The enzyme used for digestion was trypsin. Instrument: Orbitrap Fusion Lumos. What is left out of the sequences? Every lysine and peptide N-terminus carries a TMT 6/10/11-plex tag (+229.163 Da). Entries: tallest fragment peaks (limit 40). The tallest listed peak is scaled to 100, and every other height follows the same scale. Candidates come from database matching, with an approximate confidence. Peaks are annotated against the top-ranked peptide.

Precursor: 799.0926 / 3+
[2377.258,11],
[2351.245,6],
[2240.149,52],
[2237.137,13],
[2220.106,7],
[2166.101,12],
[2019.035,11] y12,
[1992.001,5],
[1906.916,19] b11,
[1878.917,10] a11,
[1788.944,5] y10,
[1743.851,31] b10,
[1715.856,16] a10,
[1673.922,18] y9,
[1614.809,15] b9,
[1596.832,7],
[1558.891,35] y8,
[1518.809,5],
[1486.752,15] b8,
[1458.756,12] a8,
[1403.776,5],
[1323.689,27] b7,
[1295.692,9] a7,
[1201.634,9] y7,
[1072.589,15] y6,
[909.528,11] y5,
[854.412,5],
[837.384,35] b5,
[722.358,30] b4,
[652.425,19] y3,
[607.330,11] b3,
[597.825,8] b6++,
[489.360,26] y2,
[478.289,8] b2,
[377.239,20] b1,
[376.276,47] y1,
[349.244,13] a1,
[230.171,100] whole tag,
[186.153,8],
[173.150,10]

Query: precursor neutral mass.
2394.256 Da, found by subtracting 1.00728 from the m/z and multiplying the difference by 3.

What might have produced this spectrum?
FTEDDKEYQEYLK
Est. probability: 99%